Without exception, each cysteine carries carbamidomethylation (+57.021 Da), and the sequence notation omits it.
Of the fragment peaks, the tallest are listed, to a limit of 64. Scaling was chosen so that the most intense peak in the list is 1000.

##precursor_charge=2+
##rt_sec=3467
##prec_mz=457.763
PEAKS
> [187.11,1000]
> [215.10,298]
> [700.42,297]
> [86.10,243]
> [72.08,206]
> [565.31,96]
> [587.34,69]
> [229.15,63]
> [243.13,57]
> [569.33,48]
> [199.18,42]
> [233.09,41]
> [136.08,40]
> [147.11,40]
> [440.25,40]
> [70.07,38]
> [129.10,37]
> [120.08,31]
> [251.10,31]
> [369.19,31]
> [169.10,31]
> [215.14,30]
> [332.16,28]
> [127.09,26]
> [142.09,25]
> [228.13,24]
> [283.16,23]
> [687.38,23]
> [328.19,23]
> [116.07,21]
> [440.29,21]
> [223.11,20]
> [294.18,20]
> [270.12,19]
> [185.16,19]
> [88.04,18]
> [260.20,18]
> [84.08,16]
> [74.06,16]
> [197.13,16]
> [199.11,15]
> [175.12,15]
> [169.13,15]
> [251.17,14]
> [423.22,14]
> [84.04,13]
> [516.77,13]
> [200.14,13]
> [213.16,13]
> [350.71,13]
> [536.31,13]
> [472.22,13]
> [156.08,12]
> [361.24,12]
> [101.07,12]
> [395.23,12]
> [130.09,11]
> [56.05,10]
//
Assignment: DVLEPTIK
Certainty: 0.95
PTMs: none | Elemental formula: C41H71N9O14 | Calculated mass: 913.5120 Da | Matched intensity: 76% | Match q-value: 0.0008 | Protein match: Bifunctional purine biosynthetic protein ADE5,7 (ADE57, J9VYP5) | Protein positions: 272-279 | Order taken from the database: D1-V2, E4-P5
Interpreted peaks:
187.11,a2
215.10,b2
700.42,y6
86.10,Imm-L/I
72.08,Imm-V
587.34,y5
243.13,int(LE)
569.33,y5-18
147.11,y1
70.07,Imm-P
129.10,y1-18
215.14,int(TI)
328.19,b3
440.29,y4-18
185.16,int(VL-28)
88.04,a1
260.20,y2
84.08,Imm-K-17
74.06,Imm-T
197.13,int(TI-18)
199.11,int(PT)
84.04,Imm-E-18
213.16,int(VL)
350.71,y6(2+)
361.24,y3
130.09,y1-17

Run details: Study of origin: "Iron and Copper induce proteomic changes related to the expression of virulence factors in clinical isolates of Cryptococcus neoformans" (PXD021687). The sample was prepared from Cryptococcus neoformans VNI. Sample conditions: strain: clinical isolate 2807 (VNI); material: cytoplasmic protein extract of yeast cells; medium: minimal medium. Enzyme: trypsin. Spectrometer: Q Exactive HF.